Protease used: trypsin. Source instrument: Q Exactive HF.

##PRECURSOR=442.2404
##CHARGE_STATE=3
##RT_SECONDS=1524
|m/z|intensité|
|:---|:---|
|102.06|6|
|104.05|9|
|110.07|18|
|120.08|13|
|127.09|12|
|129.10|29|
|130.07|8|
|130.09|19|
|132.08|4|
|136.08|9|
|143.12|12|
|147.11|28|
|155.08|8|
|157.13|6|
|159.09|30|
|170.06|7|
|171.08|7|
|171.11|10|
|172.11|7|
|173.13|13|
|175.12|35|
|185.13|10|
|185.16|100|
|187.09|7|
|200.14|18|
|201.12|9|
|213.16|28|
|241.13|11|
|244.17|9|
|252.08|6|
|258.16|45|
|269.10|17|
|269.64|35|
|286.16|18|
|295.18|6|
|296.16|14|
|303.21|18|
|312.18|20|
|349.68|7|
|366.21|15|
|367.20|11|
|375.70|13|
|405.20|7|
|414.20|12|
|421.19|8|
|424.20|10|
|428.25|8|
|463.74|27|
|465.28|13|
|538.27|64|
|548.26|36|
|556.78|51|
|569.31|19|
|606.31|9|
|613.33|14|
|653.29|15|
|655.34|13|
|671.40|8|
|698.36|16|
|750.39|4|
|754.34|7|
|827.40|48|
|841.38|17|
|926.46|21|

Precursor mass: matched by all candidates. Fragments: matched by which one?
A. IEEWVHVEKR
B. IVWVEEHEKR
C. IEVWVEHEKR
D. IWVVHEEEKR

B, namely IVWVEEHEKR. Matching b and y ions: 3 for A, 12 for B, 6 for C and 7 for D.

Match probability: 99%
Assignments: 175.12 y(1) | 303.21 y(2) | 569.31 y(4) | 698.36 y(5) | 349.68 y(5)++ | 827.40 y(6) | 414.20 y(6)++ | 926.46 y(7) | 463.74 y(7)++ | 556.78 y(8)++ | 606.31 y(9)++ | 213.16 b(2) | 405.20 y(6)-H2O++ | 548.26 y(8)-NH3++ | 185.16 a(2) | 258.16 VW-CO internal | 286.16 VW internal | 102.06 immonium E | 110.07 immonium H | 159.09 immonium W
Likely also present: QALAVSTDPEHR/3 at m/z 441.89, with 312.18 y(2) | 538.27 y(4) | 653.29 y(5) | 754.34 y(6) | 841.38 y(7)